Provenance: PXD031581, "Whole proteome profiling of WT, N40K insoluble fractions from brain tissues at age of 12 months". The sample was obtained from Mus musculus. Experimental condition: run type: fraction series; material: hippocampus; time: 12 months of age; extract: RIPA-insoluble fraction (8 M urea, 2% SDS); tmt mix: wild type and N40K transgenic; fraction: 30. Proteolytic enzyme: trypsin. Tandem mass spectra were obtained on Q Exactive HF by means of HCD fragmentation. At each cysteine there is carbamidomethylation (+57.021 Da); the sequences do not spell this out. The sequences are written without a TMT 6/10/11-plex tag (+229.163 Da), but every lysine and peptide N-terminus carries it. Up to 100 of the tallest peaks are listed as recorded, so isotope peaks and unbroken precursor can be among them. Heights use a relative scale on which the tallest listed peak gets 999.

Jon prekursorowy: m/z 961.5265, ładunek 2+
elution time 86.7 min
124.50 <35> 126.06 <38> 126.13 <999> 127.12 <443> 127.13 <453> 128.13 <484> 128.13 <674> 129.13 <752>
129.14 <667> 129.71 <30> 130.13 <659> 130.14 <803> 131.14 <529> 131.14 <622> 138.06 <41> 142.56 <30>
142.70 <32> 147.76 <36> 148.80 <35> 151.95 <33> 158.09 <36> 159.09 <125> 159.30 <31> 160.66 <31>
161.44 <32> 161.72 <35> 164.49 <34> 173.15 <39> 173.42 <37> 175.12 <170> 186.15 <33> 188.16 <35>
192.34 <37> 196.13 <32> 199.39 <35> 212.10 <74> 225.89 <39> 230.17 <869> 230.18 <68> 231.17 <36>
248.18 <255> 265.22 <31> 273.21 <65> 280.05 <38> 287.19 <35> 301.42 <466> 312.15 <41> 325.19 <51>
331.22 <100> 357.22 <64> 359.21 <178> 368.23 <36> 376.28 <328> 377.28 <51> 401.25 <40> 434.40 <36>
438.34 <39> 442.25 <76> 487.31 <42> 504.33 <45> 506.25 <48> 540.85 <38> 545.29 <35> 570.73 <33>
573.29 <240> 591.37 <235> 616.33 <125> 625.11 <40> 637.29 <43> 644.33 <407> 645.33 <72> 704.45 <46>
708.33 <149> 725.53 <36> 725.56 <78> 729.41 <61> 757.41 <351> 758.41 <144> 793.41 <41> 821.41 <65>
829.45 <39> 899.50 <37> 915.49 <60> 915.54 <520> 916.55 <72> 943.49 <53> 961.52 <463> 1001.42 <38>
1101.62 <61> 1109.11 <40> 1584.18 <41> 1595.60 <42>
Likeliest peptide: EM(ox)MAIWPNLSQK (fairly confident)
Molecular formula: C80[13C]8H142N18[15N]2O23S2
Calculated mass: 1921.0207 Da
Share of listed intensity explained: 80%
Measured neutral mass: 1921.038 Da
Order taken from the database: P7-N8
Labelled peaks:
- 376.28: y1
- 504.33: y2
- 591.37: y3
- 704.45: y4
- 915.54: y6
- 1101.62: y7
- 359.21: b1
- 506.25: b2
- 637.29: b3
- 708.33: b4
- 821.41: b5
- 487.31: y2-NH3
- 442.25: b2-CH4SO
- 573.29: b3-CH4SO
- 644.33: b4-CH4SO
- 757.41: b5-CH4SO
- 943.49: b6-CH4SO
- 331.22: a1
- 793.41: a5
- 961.52: precursor 2+
- 325.19: int. PNL
- 159.09: immonium W
- 230.17: intact tag
- 126.13: tag reporter
- 127.12: tag reporter
- 127.13: tag reporter
- 128.13: tag reporter
- 128.13: tag reporter
- 129.13: tag reporter
- 129.14: tag reporter
- 130.13: tag reporter
- 130.14: tag reporter
- 131.14: tag reporter
- 131.14: tag reporter
- 231.17: intact tag M+1
- 377.28: y1 M+1
- 645.33: b4-CH4SO M+1
- 758.41: b5-CH4SO M+1
- 916.55: y6 M+1